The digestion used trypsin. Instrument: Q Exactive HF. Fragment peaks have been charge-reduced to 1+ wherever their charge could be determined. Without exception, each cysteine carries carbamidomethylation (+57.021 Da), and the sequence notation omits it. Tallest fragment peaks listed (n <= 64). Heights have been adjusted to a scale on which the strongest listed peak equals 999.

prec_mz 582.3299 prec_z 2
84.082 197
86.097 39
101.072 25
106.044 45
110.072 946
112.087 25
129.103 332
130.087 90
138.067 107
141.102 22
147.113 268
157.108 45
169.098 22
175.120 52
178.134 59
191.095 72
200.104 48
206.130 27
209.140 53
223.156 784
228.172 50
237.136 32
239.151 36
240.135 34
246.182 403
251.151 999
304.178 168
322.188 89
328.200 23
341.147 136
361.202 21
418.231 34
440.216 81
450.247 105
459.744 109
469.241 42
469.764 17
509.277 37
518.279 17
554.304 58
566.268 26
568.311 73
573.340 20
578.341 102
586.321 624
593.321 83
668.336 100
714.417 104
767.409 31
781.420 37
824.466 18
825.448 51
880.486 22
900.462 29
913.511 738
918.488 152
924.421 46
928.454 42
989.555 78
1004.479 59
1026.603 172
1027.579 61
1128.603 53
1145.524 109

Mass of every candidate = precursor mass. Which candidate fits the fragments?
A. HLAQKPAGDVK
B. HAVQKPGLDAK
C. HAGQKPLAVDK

(A)
Counting the matched b and y ions gives 14 for A, 3 for B and 4 for C.

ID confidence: 99%
Fragment matches: 251.151: b2, 110.072: imm H, 223.156: a2, 913.511: y9, 586.321: y6, 246.182: y2, 129.103: y1-H2O, 147.113: y1, 84.082: imm K-NH3, 1026.603: y10, 304.178: b3-H2O, 918.488: b9, 341.147: PAGD internal, 459.744: b9++, 450.247: b4, 714.417: y7, 578.341: b5, 130.087: y1-NH3, 322.188: b3, 440.216: PAGDV internal, 568.311: y6-H2O, 825.448: y8-NH3, 228.172: y2-H2O, 200.104: AQ internal, 86.097: imm L/I, 509.277: b10++, 418.231: y4, 101.072: imm Q, 328.200: AQK internal, 169.098: PA internal, 141.102: PA-CO internal, 824.466: y8-H2O